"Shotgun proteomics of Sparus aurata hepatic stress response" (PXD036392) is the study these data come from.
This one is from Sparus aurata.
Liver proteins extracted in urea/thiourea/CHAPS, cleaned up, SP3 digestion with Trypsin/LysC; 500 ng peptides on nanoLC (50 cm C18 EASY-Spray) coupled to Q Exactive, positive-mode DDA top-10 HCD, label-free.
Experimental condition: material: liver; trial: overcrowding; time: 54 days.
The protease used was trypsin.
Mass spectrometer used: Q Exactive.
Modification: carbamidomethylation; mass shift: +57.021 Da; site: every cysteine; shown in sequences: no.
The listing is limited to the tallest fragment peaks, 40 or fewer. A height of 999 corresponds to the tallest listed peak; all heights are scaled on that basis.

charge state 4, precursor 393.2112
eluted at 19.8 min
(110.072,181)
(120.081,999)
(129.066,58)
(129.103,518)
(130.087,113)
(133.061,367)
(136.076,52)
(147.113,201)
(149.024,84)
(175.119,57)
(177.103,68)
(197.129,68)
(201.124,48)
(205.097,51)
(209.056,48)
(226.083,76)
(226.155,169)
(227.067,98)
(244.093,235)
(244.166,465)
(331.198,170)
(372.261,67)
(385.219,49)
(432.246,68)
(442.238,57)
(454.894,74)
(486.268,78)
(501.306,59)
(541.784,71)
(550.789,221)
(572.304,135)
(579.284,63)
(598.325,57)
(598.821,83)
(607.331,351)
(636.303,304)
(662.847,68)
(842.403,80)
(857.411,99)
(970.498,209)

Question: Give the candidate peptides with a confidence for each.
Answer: IDQLERENAEKPK
Posterior probability: 99%

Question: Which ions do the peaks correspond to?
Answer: 129.103 = y1-H2O+, 130.087 = y1-NH3+, 147.113 = y1+, 201.124 = a2+, 226.155 = y2-H2O+, 244.166 = y2+, 372.261 = y3+, 486.268 = y8++, 501.306 = y4+, 541.784 = y9-H2O++, 550.789 = y9++, 598.325 = y10-H2O++, 598.821 = y10-NH3++, 607.331 = y10++, 662.847 = y11-NH3++

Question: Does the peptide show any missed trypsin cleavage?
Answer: The number of missed sites is 1: after R6.

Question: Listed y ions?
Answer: y1, y2, y3, y4, y8, y9 and y10.

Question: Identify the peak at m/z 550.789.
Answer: Identity of m/z 550.789: y9++ - the last 9 residues (ERENAEKPK), charge 2+.